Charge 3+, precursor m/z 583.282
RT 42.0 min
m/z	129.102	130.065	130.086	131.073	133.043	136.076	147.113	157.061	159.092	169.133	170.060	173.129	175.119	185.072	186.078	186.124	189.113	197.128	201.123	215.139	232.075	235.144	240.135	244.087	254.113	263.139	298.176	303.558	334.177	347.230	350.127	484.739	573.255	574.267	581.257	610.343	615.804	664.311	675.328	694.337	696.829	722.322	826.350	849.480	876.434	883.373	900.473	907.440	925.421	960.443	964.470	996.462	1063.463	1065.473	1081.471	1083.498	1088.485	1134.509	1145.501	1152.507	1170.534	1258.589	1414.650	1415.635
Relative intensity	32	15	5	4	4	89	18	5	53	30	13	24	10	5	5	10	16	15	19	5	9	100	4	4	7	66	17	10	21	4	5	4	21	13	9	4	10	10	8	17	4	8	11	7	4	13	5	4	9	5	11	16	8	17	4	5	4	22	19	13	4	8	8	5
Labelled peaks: Imm-C(cam) 133.043, Imm-Y 136.076, int. PV-CO 169.133, int. PV 197.128, y2-H2O 201.123, int. AC(cam) 232.075, a2 235.144, b2 263.139, y3-H2O 298.176, b3 334.177, b10^2 573.255, b12-H2O^2 664.311, b6 722.322, b9 1088.485, b10 1145.501, b11 1258.589, y13 1414.650, b13-NH3 1415.635
Peptide candidates:
1. VYAC(cam)EVTHQGLSSPVT (0.90)
Modifications: carbamidomethylation on C4
Elemental formula: C75H118N20O26S
Monoisotopic mass: 1746.8247 Da
Cleavages seen: 6 of 15
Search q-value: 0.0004
Neutral mass: 1746.824 Da
Peptide ends: one end was not made by the enzyme

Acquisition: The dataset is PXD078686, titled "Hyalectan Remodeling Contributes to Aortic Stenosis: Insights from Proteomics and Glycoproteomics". This one is from Homo sapiens. Recorded for this sample: material: aortic valve leaflet; extract: 4 M guanidine hydrochloride extract (core matrisome), deglycosylated. Protease used: trypsin. Precursors were fragmented using HCD; instrument: Q Exactive HF.